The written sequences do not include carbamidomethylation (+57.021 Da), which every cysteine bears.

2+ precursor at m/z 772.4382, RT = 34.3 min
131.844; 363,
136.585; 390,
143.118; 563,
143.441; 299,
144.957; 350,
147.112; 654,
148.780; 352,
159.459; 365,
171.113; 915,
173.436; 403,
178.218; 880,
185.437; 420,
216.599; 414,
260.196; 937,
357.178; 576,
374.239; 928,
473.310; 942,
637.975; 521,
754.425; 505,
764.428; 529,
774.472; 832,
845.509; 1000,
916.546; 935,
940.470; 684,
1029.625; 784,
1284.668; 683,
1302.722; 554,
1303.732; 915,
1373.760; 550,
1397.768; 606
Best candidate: [Acetyl]-KADGTLAASTLVNIK
Conf.: strong
Calculated mass: 1542.8617 Da | Mass error: +0.1 ppm | Intensity explained: 64% | Bonds covered: 11 of 14 | Taxon: Flavobacterium johnsoniae | Measured neutral mass: 1542.862 Da | Order not shown by the fragments: G4-T5, S9-L11
Marked peaks: 143.118 a1 | 147.112 y1 | 171.113 b1 | 260.196 y2 | 357.178 b3 | 374.239 y3 | 473.310 y4 | 774.472 y7 | 845.509 y8 | 916.546 y9 | 940.470 b10-H2O | 1029.625 y10 | 1284.668 b13 | 1302.722 y13 | 1373.760 y14 | 1397.768 b14

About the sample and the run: Biological source: Flavobacterium johnsoniae UW101. Digestion: trypsin. Acquisition was done on Orbitrap Fusion Lumos.